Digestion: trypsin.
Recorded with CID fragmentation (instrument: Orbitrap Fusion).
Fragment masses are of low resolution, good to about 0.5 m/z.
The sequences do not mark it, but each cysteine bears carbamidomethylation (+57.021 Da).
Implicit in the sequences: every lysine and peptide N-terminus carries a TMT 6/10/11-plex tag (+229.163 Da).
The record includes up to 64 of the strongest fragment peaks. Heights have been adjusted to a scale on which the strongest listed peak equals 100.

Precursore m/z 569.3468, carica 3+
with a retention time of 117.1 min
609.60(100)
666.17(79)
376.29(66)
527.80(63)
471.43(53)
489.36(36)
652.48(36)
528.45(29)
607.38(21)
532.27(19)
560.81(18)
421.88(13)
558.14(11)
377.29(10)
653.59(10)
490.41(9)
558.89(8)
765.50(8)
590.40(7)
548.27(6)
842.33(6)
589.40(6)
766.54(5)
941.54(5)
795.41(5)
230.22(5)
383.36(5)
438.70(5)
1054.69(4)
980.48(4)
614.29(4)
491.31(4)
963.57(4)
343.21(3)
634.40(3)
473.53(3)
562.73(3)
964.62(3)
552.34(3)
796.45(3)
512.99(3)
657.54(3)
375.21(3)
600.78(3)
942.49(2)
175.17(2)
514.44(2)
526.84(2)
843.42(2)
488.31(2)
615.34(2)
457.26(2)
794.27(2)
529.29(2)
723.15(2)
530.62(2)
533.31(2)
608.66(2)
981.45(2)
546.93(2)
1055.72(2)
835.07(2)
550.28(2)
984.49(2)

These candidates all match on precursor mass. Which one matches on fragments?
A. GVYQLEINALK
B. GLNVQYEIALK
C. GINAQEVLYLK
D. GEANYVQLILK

Option C. Per candidate, the matched b and y ions number 3 for A, 6 for B, 9 for C and 6 for D.

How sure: near certain
Peak assignments: y1 = 376.29 | y1 isotope = 377.29 | b6++ = 421.88 | b7++ = 471.43 | y2 = 489.36 | y2 isotope = 490.41 | b3 = 514.44 | b8++ = 527.80 | b9++ = 609.60 | y3-H2O = 634.40 | y3 = 652.48 | y3 isotope = 653.59 | b10++ = 666.17 | y4 = 765.50 | b7 = 941.54 | b7 isotope = 942.49 | b8 = 1054.69 | b8 isotope = 1055.72